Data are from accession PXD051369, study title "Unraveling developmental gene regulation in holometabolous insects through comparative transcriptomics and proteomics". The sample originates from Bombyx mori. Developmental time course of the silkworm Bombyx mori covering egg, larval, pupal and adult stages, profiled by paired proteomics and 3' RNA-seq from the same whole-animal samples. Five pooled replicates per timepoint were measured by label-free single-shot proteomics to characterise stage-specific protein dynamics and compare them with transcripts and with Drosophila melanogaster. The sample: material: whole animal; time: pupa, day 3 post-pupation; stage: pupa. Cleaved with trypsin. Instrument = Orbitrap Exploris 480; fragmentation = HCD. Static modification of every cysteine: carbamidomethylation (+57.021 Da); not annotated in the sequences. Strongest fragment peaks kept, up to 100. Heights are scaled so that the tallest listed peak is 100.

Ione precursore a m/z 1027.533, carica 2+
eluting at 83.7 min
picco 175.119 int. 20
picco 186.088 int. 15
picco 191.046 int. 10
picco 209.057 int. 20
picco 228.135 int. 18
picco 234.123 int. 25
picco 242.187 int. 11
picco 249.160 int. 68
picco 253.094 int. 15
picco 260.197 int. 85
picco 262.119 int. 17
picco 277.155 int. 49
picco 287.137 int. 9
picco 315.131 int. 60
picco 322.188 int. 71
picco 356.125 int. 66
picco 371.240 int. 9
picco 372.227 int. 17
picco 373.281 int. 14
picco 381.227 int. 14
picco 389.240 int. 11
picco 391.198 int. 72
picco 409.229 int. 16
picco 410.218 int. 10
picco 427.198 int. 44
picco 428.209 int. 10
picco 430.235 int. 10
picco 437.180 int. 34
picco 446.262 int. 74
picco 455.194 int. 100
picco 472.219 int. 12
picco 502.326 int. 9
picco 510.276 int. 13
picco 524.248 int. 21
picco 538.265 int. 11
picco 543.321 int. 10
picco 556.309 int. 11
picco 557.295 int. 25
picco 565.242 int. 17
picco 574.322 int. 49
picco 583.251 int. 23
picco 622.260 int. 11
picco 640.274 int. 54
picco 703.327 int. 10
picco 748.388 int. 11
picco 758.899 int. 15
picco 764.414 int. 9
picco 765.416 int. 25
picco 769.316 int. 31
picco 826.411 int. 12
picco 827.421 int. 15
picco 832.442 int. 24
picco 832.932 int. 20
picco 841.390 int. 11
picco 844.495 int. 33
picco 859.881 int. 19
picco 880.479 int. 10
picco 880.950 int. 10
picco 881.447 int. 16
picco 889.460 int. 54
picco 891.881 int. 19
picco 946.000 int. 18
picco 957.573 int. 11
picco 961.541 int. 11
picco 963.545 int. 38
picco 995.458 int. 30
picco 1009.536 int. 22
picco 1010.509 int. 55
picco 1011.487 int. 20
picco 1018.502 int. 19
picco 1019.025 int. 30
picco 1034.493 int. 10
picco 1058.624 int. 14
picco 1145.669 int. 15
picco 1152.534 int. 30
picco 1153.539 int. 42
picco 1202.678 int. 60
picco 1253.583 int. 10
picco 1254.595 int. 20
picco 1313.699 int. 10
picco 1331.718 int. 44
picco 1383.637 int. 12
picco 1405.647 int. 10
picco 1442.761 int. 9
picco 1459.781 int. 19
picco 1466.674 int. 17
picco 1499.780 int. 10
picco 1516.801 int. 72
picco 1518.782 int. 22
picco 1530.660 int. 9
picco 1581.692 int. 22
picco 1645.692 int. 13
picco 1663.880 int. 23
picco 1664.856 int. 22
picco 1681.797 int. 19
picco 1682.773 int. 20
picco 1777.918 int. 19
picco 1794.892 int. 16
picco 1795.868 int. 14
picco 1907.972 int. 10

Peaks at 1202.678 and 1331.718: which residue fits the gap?
Difference 129.040, in line with glutamate (E) (residue mass 129.043).

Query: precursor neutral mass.
By the relation M = (m/z − 1.00728) × 2, M is 2053.051 Da.

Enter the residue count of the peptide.
Residue count: 18.

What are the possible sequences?
YLNFGQEGSTLGREEILK
How sure: 99%

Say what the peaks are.
260.197 y2 | 1516.801 y14 | 391.198 b3 | 249.160 a2 | 315.131 internal GQE | 1202.678 y11 | 889.460 y16 2+ | 277.155 b2 | 1331.718 y12 | 844.495 y7 | 1019.025 precursor-NH3 2+ | 832.442 y15 2+ | 1663.880 y15 | 1459.781 y13 | 1681.797 b15 | 1777.918 y16 | 946.000 y17 2+ | 1794.892 b16 | 881.447 y16-NH3 2+ 13C | 758.899 y14 2+ | 1145.669 y10 | 1058.624 y9 | 373.281 y3 | 510.276 a4 | 472.219 internal GREE | 841.390 b15 2+ | 538.265 b4 | 957.573 y8 | 242.187 y2-H2O | 1313.699 y12-H2O | 1499.780 y14-NH3 | 880.950 y16-NH3 2+ | 1907.972 b17 | 1442.761 y13-NH3 | 502.326 y4

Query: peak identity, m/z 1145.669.
The peak at m/z 1145.669 comes from y10, that is, the last 10 residues (STLGREEILK), charge 1+.

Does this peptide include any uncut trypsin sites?
Count: 1. Location: after R13.

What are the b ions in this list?
b2, b3, b4, b15, b16 and b17.